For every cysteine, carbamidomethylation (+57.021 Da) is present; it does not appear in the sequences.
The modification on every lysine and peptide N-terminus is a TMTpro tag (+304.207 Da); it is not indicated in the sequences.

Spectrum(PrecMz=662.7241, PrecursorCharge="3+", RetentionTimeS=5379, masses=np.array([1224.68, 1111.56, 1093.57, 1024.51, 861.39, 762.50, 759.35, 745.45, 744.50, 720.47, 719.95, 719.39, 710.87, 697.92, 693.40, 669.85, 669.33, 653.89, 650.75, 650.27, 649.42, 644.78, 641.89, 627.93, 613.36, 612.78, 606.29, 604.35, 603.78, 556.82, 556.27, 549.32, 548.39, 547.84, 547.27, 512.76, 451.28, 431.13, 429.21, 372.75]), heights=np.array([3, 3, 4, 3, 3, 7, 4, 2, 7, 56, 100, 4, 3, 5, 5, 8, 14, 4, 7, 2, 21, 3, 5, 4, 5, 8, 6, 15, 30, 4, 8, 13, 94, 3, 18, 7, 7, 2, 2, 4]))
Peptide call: TTWPAYSLLTPK
Confidence: 0.99
PTMs: only the fixed ones
Calculated mass: 1985.1483 Da
Precursor error: +1.1 ppm
Share of listed intensity explained: 72%
Backbone bonds with an ion: 8 of 11
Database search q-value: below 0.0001
Protein match: Alpha-1,2-mannosidase (KY5_6162c, A0A291QH95)
Position in protein: 736-747
Observed mass: 1985.150 Da
Fragment matches: y_1 = 451.28, y_2 = 548.39, y_3 = 649.42, y_4 = 762.50, b_3 = 693.40, b_5 = 861.39, b_6 = 1024.51, b_6^2 = 512.76, b_7 = 1111.56, b_7^2 = 556.27, b_8 = 1224.68, b_8^2 = 612.78, b_9^2 = 669.33, b_10^2 = 719.95, y_4-H2O = 744.50, b_7-H2O = 1093.57, b_7-H2O^2 = 547.27, b_8-H2O^2 = 603.78, b_10-H2O^2 = 710.87, y_2 isotope = 549.32, y_3 isotope = 650.27

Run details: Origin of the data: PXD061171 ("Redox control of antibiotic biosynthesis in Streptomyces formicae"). Sampled organism(s): Streptomyces formicae. Recorded for this sample: material: whole-cell biomass; medium: SFM agar; time: 5 days growth. Digest: trypsin. Fragmentation by CID; spectra measured on Orbitrap Eclipse. Fragment m/z values are accurate only to about 0.5.